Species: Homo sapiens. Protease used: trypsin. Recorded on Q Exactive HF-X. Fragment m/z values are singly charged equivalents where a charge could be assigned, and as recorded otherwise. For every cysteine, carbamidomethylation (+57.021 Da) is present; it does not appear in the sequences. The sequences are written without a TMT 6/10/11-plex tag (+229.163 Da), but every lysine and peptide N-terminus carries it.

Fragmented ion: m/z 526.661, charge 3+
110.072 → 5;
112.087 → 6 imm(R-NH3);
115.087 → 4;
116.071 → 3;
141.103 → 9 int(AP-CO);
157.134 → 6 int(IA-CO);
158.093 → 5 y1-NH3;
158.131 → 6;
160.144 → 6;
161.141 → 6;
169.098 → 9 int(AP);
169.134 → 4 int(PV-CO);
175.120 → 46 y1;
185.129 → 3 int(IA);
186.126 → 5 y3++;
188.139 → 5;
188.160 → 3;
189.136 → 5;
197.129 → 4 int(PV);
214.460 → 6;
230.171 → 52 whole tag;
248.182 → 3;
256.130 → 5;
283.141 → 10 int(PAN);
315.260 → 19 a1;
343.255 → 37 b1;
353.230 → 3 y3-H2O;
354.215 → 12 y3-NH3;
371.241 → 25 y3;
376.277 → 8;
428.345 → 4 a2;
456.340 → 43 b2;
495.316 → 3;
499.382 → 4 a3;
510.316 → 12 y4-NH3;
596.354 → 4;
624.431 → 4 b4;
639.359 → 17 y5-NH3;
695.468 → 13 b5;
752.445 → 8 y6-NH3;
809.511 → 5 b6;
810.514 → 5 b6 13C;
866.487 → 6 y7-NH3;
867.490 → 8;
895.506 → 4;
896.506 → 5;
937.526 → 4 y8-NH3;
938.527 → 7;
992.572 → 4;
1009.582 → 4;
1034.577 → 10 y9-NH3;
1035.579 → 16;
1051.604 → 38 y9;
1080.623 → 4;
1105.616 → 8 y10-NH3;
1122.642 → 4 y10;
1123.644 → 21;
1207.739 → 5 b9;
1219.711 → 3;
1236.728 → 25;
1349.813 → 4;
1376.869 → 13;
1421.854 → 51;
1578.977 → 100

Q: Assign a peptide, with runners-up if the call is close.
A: IIAPANLERPVR
Posterior probability: 99%

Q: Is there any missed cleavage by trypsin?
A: Zero missed sites.

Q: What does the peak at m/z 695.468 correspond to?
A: The peak at m/z 695.468 comes from b5, that is, the first 5 residues (IIAPA), charge 1+.

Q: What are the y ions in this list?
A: y1, y3, y9 and y10.

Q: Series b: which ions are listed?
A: b1, b2, b4, b5, b6 and b9.